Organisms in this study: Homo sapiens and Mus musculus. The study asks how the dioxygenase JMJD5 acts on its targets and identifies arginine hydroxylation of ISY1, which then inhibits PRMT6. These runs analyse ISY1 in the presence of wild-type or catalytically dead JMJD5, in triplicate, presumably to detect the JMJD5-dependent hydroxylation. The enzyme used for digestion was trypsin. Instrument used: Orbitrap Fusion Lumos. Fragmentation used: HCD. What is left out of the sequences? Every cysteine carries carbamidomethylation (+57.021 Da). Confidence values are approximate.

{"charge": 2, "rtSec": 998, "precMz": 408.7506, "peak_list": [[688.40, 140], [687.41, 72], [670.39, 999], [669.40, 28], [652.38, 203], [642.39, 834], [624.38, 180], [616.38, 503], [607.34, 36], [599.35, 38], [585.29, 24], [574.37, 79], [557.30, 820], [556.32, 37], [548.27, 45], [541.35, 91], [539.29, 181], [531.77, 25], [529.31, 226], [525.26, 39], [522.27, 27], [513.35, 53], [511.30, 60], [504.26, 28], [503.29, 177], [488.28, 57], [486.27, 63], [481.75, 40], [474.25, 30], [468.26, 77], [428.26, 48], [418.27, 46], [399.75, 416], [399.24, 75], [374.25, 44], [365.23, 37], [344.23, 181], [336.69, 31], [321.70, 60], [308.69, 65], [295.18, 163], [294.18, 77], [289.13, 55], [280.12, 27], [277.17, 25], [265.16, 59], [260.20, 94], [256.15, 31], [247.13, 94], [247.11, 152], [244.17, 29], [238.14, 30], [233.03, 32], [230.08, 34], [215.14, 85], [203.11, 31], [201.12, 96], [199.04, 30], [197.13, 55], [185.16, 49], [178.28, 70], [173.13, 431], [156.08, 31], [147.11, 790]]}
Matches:
1. ELRSALK | very likely, 85%
Modified residues: none | Chemical formula: C35H65N11O11 | Theoretical neutral mass: 815.4865 Da | Matched intensity: 60% | Neutral mass: 815.487 Da
Annotated peaks:
147.11 y1
201.12 y4-NH3^2+
215.14 a2
260.20 y2
344.23 y6^2+
399.24 b3
399.75 precursor-H2O^2+
418.27 y4
428.26 LRSA internal
468.26 b4-H2O
486.27 b4
529.31 a5
539.29 b5-H2O
557.30 b5
574.37 y5
642.39 a6
652.38 b6-H2O
670.39 b6